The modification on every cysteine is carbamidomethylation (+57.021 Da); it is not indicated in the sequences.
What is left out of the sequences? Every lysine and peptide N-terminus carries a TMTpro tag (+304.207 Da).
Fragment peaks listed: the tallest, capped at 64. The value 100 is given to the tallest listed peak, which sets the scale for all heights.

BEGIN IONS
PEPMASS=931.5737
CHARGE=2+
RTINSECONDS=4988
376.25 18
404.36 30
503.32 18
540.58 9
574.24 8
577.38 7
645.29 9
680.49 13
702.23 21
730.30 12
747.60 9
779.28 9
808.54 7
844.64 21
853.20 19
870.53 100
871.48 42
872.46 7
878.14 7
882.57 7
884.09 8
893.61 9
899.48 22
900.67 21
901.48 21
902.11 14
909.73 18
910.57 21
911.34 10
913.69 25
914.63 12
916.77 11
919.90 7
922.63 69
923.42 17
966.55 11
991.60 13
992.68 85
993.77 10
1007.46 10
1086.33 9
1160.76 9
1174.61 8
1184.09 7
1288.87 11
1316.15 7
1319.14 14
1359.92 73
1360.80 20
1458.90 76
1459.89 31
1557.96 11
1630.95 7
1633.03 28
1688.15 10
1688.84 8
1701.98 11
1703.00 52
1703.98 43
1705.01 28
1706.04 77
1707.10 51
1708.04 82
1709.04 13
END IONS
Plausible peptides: {"VVGKPAQLGTQR": "99%"}
PTMs: only the fixed ones
Chemical formula: C70[13C]14H146N20[15N]4O22
Calculated mass: 1861.1395 Da
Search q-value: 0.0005
Protein match: 182 kDa tankyrase-1-binding protein (TNKS1BP1, Q9C0C2)
Protein positions: 824-835
Species: Homo sapiens
Measured neutral mass: 1861.133 Da
Residues the ladder does not order: G3-K4, P5-A6, L8-Q11
Peak annotations: 574.24 y5+, 702.23 y6+ +Q, 870.53 y8+ +PA, 1359.92 y10+ +GK, 680.49 y10++, 1458.90 y11+ +V, 503.32 b2+ +VV, 992.68 b4+ +GK, 1160.76 b6+ +PA, 1288.87 b7+ +Q, 1688.15 b11+, 844.64 b11++, 376.25 a1+, 404.36 b1+ or y3+, 730.30 y11++ or b9++, 922.63 prec-H2O++, 871.48 y8+ M+1, 993.77 b4+ M+1, 1360.80 y10+ M+1, 1459.89 y11+ M+1

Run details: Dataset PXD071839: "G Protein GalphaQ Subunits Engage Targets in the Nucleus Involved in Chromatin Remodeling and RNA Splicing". Material from Homo sapiens was analysed. Recorded for this sample: strain: HEK293A; material: cells; extract: streptavidin pulldown of biotinylated proteins; multiplexed conditions: Galphaq(Q209L)-TurboID, Galphaq(wild type)-TurboID, TurboID-CaaX control. Cleavage enzyme: trypsin. Acquisition: CID on Orbitrap Fusion. Fragments were measured at unit resolution, so match them within 0.5 m/z.